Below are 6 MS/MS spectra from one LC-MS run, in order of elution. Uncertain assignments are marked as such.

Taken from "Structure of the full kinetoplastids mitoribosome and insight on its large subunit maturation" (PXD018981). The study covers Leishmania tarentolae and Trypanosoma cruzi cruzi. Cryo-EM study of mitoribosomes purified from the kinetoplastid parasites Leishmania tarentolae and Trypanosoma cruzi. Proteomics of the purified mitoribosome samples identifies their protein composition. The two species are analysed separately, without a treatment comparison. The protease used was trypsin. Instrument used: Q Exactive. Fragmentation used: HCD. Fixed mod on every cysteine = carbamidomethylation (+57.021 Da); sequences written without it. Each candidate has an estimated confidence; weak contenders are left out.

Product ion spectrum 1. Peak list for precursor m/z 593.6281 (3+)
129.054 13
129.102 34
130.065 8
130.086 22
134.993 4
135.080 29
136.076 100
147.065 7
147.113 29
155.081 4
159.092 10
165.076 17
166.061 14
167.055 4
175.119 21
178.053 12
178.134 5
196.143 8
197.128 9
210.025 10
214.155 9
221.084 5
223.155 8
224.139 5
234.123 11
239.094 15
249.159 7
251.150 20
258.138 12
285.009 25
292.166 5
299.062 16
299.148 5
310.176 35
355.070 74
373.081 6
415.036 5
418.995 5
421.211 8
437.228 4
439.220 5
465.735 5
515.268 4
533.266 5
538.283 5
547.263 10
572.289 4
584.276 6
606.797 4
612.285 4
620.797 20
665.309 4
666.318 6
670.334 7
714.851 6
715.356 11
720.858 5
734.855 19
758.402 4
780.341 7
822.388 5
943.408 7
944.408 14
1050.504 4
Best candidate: RRSDNVAMYFVEYK as its M+1 isotope (0.99)
Intensity explained: 40%; Species: Leishmania tarentolae; Precursor neutral mass: 1777.862 Da (M+1 peak)
Peak identities:
immonium Y	136.076
y2	310.176
y1-H2O	129.102
y1	147.113
y1-NH3	130.086
b10++	620.797
b12++	734.855
b4++	258.138
b9++	547.263
y3-H2O	421.211
b11++	670.334
y2-H2O	292.166
b8++	465.735
y3	439.220
y4	538.283
b4	515.268
b5-NH3	612.285
y8	1050.504

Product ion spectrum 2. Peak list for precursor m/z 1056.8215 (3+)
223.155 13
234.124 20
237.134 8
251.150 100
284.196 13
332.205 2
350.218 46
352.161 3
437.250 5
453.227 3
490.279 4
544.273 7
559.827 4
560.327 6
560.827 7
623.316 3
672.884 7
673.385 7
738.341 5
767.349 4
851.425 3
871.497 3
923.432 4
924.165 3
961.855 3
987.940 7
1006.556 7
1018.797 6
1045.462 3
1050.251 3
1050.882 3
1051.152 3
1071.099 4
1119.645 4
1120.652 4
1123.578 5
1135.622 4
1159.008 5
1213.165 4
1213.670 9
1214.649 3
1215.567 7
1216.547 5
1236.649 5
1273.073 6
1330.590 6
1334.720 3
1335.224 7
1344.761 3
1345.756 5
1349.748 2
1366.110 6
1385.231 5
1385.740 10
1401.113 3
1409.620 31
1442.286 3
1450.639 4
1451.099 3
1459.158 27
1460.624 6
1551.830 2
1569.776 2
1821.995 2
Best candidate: LHVSADDINLDEAEQQERAHEANEFMR as its M+1 isotope (0.90)
Intensity explained: 61%; Species: Leishmania tarentolae; Precursor neutral mass: 3167.443 Da (M+1 peak)
Peak identities:
b2	251.150
b3	350.218
y24++	1409.620
y25++	1459.158
a2	223.155
internal HV	237.134
y20++	1215.567
y16++	987.940
y23++	1366.110
y26+++	1018.797
y22++	1330.590
y21++	1273.073
b4	437.250
b7	738.341
y19++	1159.008
y15++	923.432
b5-H2O	490.279
y6	767.349
y25-NH3++	1450.639
b8	851.425
y17++	1045.462
b6	623.316
y24-NH3++	1401.113
y3	453.227
b3-H2O	332.205

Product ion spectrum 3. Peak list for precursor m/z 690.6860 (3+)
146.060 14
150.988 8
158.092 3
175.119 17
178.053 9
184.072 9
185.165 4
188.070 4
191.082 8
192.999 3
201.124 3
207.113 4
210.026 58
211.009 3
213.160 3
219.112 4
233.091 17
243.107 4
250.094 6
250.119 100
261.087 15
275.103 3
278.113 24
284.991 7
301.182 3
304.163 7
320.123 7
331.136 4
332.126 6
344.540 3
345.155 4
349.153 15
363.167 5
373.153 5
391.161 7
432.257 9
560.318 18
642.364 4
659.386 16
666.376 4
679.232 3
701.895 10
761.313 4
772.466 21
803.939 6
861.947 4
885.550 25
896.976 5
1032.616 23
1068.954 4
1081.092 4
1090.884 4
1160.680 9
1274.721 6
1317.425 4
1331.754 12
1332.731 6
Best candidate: NYAN[Deamidated]GFAGNQFLLVQKER (0.90)
Intensity explained: 65%; Species: Leishmania tarentolae; Precursor neutral mass: 2069.036 Da
Peak identities:
a2	250.119
y7	885.550
b2	278.113
y8	1032.616
y6	772.466
y4	560.318
y1	175.119
y5	659.386
b3	349.153
b2-NH3	261.087
y11	1331.754
y12++	701.895
y9	1160.680
y3	432.257
y2	304.163
internal N[Deamidated]GF	320.123
internal AN[Deamidated]GF	391.161
b3-NH3	332.126
y10	1274.721
y14++	803.939
y16++	896.976
internal NQ	243.107
y11++	666.376
internal FA	219.112
internal LV-CO	185.165
y5-NH3	642.364
b3-H2O	331.136
internal LV	213.160
y1-NH3	158.092

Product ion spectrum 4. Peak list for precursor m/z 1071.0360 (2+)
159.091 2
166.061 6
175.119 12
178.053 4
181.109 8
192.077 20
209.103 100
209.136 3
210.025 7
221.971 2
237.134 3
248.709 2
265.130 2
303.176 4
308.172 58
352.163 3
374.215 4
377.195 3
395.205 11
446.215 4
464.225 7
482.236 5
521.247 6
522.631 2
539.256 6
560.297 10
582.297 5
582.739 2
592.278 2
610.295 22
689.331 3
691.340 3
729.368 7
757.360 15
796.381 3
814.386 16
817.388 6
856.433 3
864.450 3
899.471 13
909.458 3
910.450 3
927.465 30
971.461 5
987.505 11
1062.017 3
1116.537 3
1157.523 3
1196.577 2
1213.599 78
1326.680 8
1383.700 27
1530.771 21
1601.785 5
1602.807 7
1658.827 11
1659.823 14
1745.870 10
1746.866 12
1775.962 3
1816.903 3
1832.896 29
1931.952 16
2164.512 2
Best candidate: AHVSSGAFGLPEGLQEWAQR as its M+1 isotope (0.99)
Intensity explained: 87%; Species: Leishmania tarentolae; Precursor neutral mass: 2140.057 Da (M+1 peak)
Peak identities:
b2	209.103
y10	1213.599
b3	308.172
b10	927.465
y17	1832.896
y12	1383.700
b7	610.295
y13	1530.771
y18	1931.952
b9	814.386
b8	757.360
y15 13C	1659.823
a10	899.471
y16 13C	1746.866
y1	175.119
y15	1658.827
b4	395.205
y8	987.505
y4	560.297
y16	1745.870
y11	1326.680
a2	181.109
b5-H2O	464.225
a8	729.368
y6	817.388
b6-H2O	521.247
b6	539.256
a7	582.297
b5	482.236
y14	1601.785
y3	374.215
y2	303.176
precursor-NH3++	1062.017
b9-H2O	796.381
b10-H2O	909.458
internal HV	237.134
y9	1116.537
y5	689.331
b4-H2O	377.195
b18-H2O++	910.450
y10-NH3	1196.577
b7-H2O	592.278
immonium W	159.091

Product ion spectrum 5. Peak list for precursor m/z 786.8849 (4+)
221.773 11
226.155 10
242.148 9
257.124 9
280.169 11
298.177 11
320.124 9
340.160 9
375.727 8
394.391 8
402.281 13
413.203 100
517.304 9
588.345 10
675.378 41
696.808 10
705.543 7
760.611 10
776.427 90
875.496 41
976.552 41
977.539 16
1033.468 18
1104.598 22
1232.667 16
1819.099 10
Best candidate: GFPSLDPKCSLDAYCSLQQTVTSADVKR as its M+1 isotope (0.90)
Intensity explained: 77%; Species: Leishmania tarentolae; Precursor neutral mass: 3143.510 Da (M+1 peak)
Peak identities:
b8-NH3++	413.203
y7	776.427
y8	875.496
y6	675.378
y9	976.552
y10	1104.598
y11	1232.667
y3	402.281
internal PSL	298.177
internal PK	226.155
y5	588.345
internal QQ	257.124
y4	517.304
internal LQ	242.148

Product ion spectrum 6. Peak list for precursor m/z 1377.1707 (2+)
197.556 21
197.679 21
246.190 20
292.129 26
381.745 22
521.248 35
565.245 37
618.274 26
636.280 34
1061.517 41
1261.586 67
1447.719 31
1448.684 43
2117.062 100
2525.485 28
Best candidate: SGFMAAAPITSTAVSVAESPQEVVCSR as its M+1 isotope (0.60)
Precursor neutral mass: 2752.327 Da (M+1 peak)
Peak identities:
y20	2117.062
y11	1261.586
y9	1061.517
b6	565.245
y4	521.248
b7	636.280
b7-H2O	618.274
b3	292.129